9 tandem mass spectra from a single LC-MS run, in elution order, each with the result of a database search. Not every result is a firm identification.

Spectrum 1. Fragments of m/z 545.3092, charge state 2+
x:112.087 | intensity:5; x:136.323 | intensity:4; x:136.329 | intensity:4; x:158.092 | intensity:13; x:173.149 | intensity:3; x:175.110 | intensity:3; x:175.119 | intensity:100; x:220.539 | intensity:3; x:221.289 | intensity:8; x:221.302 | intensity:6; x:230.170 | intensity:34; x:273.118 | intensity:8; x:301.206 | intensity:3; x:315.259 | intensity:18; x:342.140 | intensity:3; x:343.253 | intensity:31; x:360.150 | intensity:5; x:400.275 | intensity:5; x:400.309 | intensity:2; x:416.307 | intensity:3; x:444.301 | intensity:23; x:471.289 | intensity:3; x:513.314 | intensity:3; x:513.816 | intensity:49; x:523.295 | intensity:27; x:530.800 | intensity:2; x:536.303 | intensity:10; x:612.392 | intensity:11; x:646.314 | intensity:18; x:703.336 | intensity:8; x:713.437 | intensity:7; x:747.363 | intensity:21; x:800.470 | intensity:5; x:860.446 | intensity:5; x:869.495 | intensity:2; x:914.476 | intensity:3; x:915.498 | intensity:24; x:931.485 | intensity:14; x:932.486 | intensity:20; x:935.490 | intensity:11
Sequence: (+229.16)-ITPATSDR (confidence 90%)
Modifications: a TMT 6/10/11-plex tag on the N-terminus; Molecular formula: C43[13C]4H81N12[15N]O16; Order not shown by the fragments: P3-A4
Fragment matches: 112.087 imm(R-NH3), 158.092 y1-NH3, 175.119 y1, 230.170 tag ion, 273.118 y2-NH3, 315.259 a1, 343.253 b1, 360.150 y3-NH3, 416.307 a2, 444.301 b2, 536.303 precursor-H2O²⁺, 612.392 b4, 646.314 y6, 713.437 b5, 747.363 y7, 800.470 b6, 915.498 b7

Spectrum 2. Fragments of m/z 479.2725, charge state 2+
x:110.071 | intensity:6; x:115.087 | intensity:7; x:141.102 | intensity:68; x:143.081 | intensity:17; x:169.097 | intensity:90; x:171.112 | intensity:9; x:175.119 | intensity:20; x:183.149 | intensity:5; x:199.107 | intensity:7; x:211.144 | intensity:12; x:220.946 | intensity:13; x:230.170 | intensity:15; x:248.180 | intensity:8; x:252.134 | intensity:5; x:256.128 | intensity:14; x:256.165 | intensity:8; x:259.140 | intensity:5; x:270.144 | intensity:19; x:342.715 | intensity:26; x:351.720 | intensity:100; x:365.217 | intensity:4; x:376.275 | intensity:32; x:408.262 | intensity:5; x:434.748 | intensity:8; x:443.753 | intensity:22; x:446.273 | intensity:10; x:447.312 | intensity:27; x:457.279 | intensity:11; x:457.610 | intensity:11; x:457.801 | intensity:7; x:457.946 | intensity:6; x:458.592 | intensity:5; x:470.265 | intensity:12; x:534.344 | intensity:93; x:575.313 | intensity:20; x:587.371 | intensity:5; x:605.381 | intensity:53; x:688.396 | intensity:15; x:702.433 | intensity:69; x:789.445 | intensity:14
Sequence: (+42.01)-NILTIEGR (confidence 50%); another sequence or form (confidence 50%)
Fragment matches: 175.119 y1, 252.134 b2-H2O, 270.144 b2, 365.217 b3-H2O, 470.265 precursor-H2O²⁺, 575.313 y5, 688.396 y6

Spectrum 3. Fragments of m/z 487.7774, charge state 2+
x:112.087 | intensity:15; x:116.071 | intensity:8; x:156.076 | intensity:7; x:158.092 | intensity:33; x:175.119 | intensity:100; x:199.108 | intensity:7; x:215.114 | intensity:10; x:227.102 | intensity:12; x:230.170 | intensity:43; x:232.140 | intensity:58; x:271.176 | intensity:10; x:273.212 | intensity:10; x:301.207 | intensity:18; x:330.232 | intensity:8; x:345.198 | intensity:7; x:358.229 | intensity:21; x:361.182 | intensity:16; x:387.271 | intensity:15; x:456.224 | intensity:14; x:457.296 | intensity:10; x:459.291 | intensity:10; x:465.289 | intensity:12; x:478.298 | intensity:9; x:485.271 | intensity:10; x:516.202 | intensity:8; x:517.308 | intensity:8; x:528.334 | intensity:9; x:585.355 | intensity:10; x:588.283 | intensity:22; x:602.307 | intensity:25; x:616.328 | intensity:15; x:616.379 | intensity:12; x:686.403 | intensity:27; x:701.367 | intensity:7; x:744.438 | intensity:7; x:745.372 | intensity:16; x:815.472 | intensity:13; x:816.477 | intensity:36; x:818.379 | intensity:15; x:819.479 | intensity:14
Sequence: (+229.16)-DGADIVR (confidence 45%); another sequence or form (confidence 55%)
Fragment matches: 112.087 imm(R-NH3), 158.092 y1-NH3, 175.119 y1, 230.170 tag ion, 345.198 b1, 387.271 y3, 485.271 y4-NH3, 588.283 b4, 701.367 b5
Probably mixed in: (+229.16)-QVAGTLR [z=2] - 457.296 b2, 517.308 y5, 528.334 b3, 585.355 b4, 616.379 y6, 686.403 b5

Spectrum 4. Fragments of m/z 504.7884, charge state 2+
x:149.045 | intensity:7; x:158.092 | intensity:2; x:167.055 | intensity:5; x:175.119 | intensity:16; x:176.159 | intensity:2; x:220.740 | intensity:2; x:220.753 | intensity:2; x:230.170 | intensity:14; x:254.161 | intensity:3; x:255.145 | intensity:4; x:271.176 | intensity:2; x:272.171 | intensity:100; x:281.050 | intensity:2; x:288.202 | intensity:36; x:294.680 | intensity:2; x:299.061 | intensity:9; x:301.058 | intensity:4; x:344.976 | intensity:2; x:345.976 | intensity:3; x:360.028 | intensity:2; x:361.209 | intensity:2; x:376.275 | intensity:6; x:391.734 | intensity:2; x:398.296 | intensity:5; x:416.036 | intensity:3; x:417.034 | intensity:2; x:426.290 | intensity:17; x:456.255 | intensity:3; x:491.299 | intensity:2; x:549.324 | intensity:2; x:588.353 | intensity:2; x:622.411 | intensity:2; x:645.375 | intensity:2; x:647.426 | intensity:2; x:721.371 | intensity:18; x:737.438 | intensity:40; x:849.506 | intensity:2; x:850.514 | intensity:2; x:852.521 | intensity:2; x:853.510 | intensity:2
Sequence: no reliable match

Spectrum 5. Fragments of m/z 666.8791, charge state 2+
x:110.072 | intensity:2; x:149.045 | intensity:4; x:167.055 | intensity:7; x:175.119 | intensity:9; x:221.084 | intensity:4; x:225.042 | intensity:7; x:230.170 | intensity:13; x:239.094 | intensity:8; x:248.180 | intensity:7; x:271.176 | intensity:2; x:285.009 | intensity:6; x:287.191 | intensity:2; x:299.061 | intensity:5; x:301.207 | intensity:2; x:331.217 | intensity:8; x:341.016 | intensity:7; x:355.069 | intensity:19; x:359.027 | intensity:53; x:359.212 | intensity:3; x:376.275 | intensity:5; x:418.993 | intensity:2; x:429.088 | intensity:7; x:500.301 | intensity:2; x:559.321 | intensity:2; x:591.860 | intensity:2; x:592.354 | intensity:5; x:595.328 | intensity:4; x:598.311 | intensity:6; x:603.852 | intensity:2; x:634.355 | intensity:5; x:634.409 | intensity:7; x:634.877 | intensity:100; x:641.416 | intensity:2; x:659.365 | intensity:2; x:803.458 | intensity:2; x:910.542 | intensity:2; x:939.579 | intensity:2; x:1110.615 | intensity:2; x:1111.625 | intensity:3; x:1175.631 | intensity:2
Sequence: not identified

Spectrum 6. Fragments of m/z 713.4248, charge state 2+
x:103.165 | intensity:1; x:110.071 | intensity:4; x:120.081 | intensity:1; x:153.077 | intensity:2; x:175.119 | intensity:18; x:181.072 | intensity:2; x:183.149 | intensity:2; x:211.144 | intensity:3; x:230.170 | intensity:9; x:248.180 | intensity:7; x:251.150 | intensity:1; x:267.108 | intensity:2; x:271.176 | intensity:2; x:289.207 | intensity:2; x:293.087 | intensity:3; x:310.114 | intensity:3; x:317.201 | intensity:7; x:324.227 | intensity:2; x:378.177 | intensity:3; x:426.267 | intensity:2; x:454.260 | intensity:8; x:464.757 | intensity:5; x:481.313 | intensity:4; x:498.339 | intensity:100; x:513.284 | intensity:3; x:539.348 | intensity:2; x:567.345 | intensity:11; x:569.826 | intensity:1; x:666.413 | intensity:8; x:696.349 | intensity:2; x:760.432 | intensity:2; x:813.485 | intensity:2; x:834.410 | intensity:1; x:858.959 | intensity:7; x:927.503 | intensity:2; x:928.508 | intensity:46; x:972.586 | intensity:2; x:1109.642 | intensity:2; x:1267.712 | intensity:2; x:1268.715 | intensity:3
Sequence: (+229.16)-SHRQLMRLR (confidence 65%); another sequence or form (confidence 35%)
Fragment matches: 110.071 imm(H), 175.119 y1, 230.170 tag ion, 271.176 y2-NH3, 289.207 a1, 317.201 b1, 426.267 a2, 454.260 b2, 569.826 b7²⁺, 972.586 y7, 1109.642 y8

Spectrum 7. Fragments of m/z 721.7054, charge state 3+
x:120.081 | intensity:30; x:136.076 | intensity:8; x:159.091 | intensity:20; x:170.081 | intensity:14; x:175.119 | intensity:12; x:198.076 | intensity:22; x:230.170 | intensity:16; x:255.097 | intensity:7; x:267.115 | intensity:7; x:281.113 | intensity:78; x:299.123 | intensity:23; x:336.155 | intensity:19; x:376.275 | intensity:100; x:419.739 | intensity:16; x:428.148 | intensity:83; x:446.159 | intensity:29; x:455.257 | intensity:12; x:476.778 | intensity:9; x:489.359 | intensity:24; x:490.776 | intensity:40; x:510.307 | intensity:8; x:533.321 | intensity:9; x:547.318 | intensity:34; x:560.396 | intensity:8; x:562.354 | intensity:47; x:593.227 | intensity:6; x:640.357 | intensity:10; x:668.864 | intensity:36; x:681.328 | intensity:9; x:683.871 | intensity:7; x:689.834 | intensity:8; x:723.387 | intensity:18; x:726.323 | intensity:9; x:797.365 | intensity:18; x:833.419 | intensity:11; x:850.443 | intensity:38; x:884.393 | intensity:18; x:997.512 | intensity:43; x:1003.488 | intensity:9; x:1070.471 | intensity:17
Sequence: no confident match

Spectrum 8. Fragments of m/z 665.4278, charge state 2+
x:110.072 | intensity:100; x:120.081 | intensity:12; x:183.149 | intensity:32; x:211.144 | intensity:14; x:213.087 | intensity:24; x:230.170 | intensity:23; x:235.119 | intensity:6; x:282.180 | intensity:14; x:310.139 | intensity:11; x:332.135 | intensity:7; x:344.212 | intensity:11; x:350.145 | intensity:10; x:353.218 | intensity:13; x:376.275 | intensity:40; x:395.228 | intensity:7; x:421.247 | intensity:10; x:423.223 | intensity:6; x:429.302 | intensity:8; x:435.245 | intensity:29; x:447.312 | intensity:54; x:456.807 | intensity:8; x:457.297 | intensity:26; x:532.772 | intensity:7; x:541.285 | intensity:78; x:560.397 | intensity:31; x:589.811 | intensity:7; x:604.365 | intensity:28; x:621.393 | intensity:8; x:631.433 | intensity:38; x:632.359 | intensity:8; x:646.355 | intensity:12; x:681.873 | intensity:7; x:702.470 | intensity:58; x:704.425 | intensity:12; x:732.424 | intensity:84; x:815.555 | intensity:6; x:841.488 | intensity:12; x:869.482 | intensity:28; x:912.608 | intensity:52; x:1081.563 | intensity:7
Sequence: no peptide assigned
Part of the spectrum fits: (+229.16)-NIFQHPDPIAALAK(+229.16) [z=3] - 376.275 y1, 447.312 y2, 457.297 b2, 560.397 y3, 604.365 b3, 631.433 y4, 702.470 y5, 732.424 b4, 815.555 y6, 869.482 b5, 912.608 y7, 1081.563 b7

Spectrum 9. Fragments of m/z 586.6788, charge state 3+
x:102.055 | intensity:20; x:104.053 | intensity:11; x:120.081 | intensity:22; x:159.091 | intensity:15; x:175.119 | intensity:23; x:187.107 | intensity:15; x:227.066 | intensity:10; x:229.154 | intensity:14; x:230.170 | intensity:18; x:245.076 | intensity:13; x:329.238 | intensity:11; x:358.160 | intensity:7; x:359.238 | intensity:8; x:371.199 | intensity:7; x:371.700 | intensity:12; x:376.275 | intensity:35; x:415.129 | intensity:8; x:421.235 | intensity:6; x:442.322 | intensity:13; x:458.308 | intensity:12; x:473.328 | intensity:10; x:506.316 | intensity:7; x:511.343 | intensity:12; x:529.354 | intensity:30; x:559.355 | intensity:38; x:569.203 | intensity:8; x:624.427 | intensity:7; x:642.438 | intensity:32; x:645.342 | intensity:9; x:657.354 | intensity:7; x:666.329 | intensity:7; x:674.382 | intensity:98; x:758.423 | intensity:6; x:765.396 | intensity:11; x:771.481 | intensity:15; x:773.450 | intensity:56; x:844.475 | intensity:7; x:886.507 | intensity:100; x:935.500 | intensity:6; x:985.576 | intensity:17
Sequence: no reliable match

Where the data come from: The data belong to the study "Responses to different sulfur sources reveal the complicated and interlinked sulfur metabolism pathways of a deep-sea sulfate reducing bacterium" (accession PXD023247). The material is from Oceanidesulfovibrio marinus. The sample: run type: fraction series; strain: CS1; material: cells. Digested with trypsin. How were the spectra acquired? On Q Exactive Plus, using HCD.